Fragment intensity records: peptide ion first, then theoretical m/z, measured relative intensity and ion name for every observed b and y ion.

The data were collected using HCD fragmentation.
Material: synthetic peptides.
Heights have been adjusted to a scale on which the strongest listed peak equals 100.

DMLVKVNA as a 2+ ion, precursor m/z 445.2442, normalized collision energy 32
(204.098 20%) <y2>
(247.075 100%) <b2>
(303.166 17%) <y3>
(360.159 22%) <b3>
(431.261 74%) <y4>
(530.330 96%) <y5>
(643.414 52%) <y6>
(686.391 7%) <b6>

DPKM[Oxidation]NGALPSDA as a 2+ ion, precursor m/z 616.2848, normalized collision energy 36
(205.082 16%) <y2>
(213.087 3%) <b2>
(292.114 21%) <y3>
(330.145 4%) <b6^2>
(341.182 8%) <b3>
(365.663 3%) <b7^2>
(389.167 100%) <y4>
(422.205 3%) <b8^2>
(488.217 3%) <b4>
(502.251 6%) <y5>
(602.260 2%) <b5>
(659.282 4%) <b6>
(730.319 16%) <b7>
(744.352 3%) <y8>
(843.403 24%) <b8>

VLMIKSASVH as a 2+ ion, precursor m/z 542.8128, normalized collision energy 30
(156.077 91%) <y1>
(213.160 87%) <b2>
(255.145 8%) <y2>
(314.674 6%) <y6^2>
(342.177 9%) <y3>
(344.200 53%) <b3>
(371.216 10%) <y7^2>
(413.214 7%) <y4>
(436.737 100%) <y8^2>
(457.284 10%) <b4>
(493.279 70%) <y9^2>
(500.246 46%) <y5>
(628.341 71%) <y6>
(672.411 2%) <b6>
(741.425 44%) <y7>
(830.480 7%) <b8>
(872.466 65%) <y8>
(929.549 7%) <b9>
(985.550 5%) <y9>

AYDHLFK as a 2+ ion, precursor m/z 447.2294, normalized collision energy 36
(147.113 100%) <y1>
(235.108 17%) <b2>
(272.666 18%) <y4^2>
(294.181 79%) <y2>
(330.179 9%) <y5^2>
(350.135 5%) <b3>
(407.265 60%) <y3>
(411.711 15%) <y6^2>
(487.194 47%) <b4>
(544.324 44%) <y4>
(600.278 17%) <b5>
(659.351 54%) <y5>
(747.346 2%) <b6>
(822.414 15%) <y6>

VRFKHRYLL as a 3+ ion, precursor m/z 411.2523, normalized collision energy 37
(132.102 73%) <y1>
(245.186 11%) <y2>
(256.177 64%) <b2>
(351.208 8%) <y5^2>
(403.245 16%) <b3>
(412.754 100%) <b6^2>
(494.285 33%) <b7^2>
(531.340 56%) <b4>
(564.350 59%) <y4>
(668.399 17%) <b5>
(701.409 66%) <y5>